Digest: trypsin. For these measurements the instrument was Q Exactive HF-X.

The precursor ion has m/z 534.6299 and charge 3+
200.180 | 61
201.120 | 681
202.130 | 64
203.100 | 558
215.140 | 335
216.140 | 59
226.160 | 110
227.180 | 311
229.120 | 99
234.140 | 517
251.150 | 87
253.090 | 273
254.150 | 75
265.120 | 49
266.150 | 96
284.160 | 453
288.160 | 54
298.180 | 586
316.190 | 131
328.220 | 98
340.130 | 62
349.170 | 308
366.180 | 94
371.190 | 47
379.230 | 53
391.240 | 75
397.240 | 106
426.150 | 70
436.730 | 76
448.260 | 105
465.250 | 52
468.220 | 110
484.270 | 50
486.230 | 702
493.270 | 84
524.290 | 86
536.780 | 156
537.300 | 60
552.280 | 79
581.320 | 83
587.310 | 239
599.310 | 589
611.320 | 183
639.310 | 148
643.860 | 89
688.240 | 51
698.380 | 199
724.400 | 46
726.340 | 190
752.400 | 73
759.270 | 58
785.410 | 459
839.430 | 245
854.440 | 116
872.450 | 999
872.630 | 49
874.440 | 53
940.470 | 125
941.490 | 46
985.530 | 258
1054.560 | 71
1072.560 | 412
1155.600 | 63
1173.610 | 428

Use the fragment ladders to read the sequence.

A precursor at m/z 534.6299 with charge 3+ means a neutral mass of 1600.868 Da.

We read the y series from the C-terminus, starting from water plus a proton (19.018):
y(n) 349.170: +330.152 = residues not identified by this step
y(n) 486.230: +137.060 = H
y(n) 599.310: +113.080 = L/I
y(n) 698.380: +99.070 = V
y(n) 785.410: +87.030 = S
y(n) 872.450: +87.040 = S
y(n) 985.530: +113.080 = L/I
y(n) 1072.560: +87.030 = S
y(n) 1173.610: +101.050 = T
MH+ minus the last y ion: 428.27 = residues not identified by this step

b ions, from the N-terminus, starting at a proton (1.007):
b2 203.100: +202.093 = maybe A + M, or C + V, or T + T; order not shown
b3 316.190: +113.090 = L/I

From b 316.190, y 1173.610 and the neutral mass: 113.08 = L/I

These steps get as far as <202.093>LLTSLSSVLH<330.152>, leaving the gaps open. Any L could be I.

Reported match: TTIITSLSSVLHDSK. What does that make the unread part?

202.093 Da is TT, whose residues add up to 202.095.
330.152 Da is DSK, whose residues add up to 330.154.
The whole peptide comes to 1600.867 Da, against 1600.868 measured.

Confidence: high
Fragment assignments: y3 349.170; y4 486.230; y5 599.310; y6 698.380; y7 785.410; y8 872.450; y8 2+ 436.730; y9 985.530; y9 2+ 493.270; y10 1072.560; y10 2+ 536.780; y11 1173.610; y11 2+ 587.310; y12 2+ 643.860; b2 203.100; b3 316.190; y4-H2O 468.220; y8-H2O 854.440; y9-H2O 2+ 484.270; y10-H2O 1054.560; y11-H2O 1155.600; b3-H2O 298.180; TI internal 215.140; LH internal 251.150; TII internal 328.220